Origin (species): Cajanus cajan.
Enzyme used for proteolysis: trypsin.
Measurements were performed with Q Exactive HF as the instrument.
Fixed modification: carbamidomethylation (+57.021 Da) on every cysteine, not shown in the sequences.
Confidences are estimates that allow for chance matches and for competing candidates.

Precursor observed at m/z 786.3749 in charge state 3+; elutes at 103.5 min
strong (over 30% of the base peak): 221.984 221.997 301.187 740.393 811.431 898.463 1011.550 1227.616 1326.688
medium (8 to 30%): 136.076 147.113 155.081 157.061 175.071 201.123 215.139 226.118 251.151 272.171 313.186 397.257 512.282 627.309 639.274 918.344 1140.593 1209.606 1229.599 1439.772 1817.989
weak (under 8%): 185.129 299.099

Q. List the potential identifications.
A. DSNDGTEQALVSELSALDDHLK
Probability correct: 99%
Other contenders: n/a

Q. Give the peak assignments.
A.
  147.11 y1
  175.07 a2
  185.13 internal-AL
  201.12 internal-LS
  251.15 internal-HL
  299.10 b3-H2O
  313.19 internal-QAL
  397.26 y3
  512.28 y4
  627.31 y5
  740.39 y6
  811.43 y7
  898.46 y8
  918.34 b9
  1011.55 y9
  1140.59 y10
  1209.61 y11-H2O
  1227.62 y11
  1326.69 y12
  1439.77 y13

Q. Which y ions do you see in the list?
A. y1, y3, y4, y5, y6, y7, y8, y9, y10, y11, y12 and y13.